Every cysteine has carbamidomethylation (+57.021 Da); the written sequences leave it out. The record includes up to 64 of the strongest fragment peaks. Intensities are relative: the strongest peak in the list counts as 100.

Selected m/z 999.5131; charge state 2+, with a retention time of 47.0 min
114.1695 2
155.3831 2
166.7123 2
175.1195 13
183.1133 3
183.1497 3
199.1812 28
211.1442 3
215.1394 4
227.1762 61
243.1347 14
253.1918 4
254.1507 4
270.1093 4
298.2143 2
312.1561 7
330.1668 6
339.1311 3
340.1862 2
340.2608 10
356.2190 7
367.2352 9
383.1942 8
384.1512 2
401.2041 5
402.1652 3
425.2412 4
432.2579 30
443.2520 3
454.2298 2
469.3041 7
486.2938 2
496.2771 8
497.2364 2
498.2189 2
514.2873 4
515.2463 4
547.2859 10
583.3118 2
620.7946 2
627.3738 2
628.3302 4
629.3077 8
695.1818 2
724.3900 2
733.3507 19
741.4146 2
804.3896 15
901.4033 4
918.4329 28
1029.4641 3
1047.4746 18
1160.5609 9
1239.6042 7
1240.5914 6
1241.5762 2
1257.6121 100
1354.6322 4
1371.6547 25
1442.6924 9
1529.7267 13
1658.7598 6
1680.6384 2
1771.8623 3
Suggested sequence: ILIESANPLENAGQ(+0.98)DSAVR
Estimated confidence: near certain
Molecular formula: C84H140N24O32
Calculated mass: 1997.0065 Da
Protein match: Titin (TTN, Q8WZ42)
Location: 3986-4004
Protein's organism: Homo sapiens
Neutral mass: 1997.012 Da
Residues whose order the peaks leave open: G13-Q14, S16-V18
Fragment matches: {"y_1": 175.1195, "y_4": 432.2579, "y_5": 547.2859, "y_7": 733.3507, "y_8": 804.3896, "y_9": 918.4329, "y_10": 1047.4746, "y_11": 1160.5609, "y_12": 1257.6121, "y_12 2+": 629.3077, "y_13": 1371.6547, "y_14": 1442.6924, "y_15": 1529.7267, "y_16": 1658.7598, "y_17": 1771.8623, "b_2": 227.1762, "b_3": 340.2608, "b_4": 469.3041, "b_6": 627.3738, "b_7": 741.4146, "y_9-NH3": 901.4033, "y_10-H2O": 1029.4641, "y_12-H2O": 1239.6042, "y_12-NH3": 1240.5914, "y_12-NH3 2+": 620.7946, "y_13-NH3": 1354.6322, "b_7-NH3": 724.3900, "a_2": 199.1812, "internal PL-CO": 183.1497, "internal PL": 211.1442, "internal IE-CO": 215.1394, "internal IE": 243.1347, "internal IES-H2O": 312.1561, "internal IES": 330.1668, "internal PLE": 340.1862, "internal LIE": 356.2190, "internal IESA": 401.2041, "internal ESAN": 402.1652, "internal LIES": 443.2520, "internal NPLE": 454.2298}

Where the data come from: Source species: Homo sapiens. Conditions of this sample: clinical group: histologically normal; time: adult; material: heart; extract: basic reversed-phase peptide fractionation; method: basic reversed-phase fractionation, LTQ Orbitrap Velos; fraction: 25. Digestion was done with trypsin. The fragments were produced by HCD.